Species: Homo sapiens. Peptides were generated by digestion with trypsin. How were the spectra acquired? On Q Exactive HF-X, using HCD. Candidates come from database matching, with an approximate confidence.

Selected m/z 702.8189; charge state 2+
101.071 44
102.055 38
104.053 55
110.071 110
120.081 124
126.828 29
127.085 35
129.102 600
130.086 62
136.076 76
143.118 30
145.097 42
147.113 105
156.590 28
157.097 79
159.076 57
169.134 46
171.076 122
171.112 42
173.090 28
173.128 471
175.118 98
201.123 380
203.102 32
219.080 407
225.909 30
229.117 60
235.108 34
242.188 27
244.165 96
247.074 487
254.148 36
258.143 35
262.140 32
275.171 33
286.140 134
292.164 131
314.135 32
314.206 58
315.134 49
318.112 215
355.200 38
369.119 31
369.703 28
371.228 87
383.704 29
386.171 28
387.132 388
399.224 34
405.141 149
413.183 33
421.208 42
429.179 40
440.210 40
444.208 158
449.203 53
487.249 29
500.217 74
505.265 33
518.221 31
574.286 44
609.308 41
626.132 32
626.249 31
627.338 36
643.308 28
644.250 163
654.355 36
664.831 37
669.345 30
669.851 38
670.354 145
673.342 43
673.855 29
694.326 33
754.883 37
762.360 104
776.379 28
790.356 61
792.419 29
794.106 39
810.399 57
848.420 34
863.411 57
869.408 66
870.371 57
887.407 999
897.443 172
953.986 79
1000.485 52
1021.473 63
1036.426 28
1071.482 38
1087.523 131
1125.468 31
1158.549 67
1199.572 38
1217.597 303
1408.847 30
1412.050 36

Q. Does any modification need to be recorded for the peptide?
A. No, none to report.

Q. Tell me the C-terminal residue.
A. Lysine, i.e. K.

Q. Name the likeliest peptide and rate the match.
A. DMASLPSESNEPK, firm, 99%

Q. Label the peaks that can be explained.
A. 887.407 y8; 129.102 y1-H2O; 247.074 b2; 219.080 a2; 387.132 b4-H2O; 318.112 b3; 644.250 internal-PSESNE; 444.208 y8^2; 405.141 b4; 1087.523 y10; 147.113 y1; 244.165 y2; 500.217 b5-H2O; 1158.549 y11; 869.408 y8-H2O; 130.086 y1-NH3; 790.356 y7; 159.076 internal-AS; 870.371 y8-NH3; 104.053 imm(M); 1000.485 y9; 574.286 y5; 355.200 y3-H2O; 102.055 imm(E); 314.135 internal-PSE; 518.221 b5; 487.249 y4
Likely co-fragmented peptide: SLIGVEYKPVSATGAEDKDK, 3+, precursor 703.04. Ions: 201.123 b2; 262.140 y2; 314.206 b3; 371.228 b4; 762.360 y7; 863.411 y8; 1021.473 y10; 1217.597 y12